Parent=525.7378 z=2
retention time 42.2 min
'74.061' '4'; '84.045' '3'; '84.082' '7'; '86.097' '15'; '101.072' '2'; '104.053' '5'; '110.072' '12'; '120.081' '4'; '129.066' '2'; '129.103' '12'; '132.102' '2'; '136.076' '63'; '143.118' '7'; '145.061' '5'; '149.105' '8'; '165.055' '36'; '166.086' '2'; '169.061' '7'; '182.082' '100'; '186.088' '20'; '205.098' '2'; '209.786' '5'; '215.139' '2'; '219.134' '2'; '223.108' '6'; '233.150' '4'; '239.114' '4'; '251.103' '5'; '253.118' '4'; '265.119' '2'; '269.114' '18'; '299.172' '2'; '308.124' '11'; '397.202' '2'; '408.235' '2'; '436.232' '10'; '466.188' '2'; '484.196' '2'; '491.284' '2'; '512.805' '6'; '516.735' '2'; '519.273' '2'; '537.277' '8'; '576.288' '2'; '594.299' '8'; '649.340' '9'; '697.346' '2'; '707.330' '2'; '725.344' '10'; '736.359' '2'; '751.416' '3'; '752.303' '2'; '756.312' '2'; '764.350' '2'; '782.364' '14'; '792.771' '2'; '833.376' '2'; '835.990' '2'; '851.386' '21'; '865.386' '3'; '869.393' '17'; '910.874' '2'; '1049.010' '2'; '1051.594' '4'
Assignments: immonium T 74.061; immonium Q-NH3 84.045; immonium L/I 86.097; immonium Q 101.072; immonium M 104.053; immonium H 110.072; immonium Y 136.076; GS internal 145.061; b2-NH3 169.061; y1 182.082; b2 186.088; HT internal 239.114; y2-H2O 251.103; y2 269.114; b3 299.172; y3-H2O 308.124; a4 408.235; b4 436.232; precursor-H2O++ 516.735; b5-H2O 519.273; b5 537.277; b6-H2O 576.288; b6 594.299; a7 697.346; b7-H2O 707.330; b7 725.344; y7 752.303; b8-H2O 764.350; b8 782.364; b9-H2O 851.386; y8 865.386; b9 869.393
Top candidate: GQIHTGMGSY (prob. 99%)
Modified residues: none; Elemental formula: C44H67N13O15S; Monoisotopic mass: 1049.4600 Da; Matched intensity: 72%; Precursor neutral mass: 1049.461 Da

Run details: Organism(s): Homo sapiens. Conditions of this sample: material: ovarian tumor tissue; clinical group: high-grade serous ovarian carcinoma; extract: MHC class I immunoprecipitated peptides (W6/32). Protease digestion: not performed. The measurements were made on Q Exactive HF.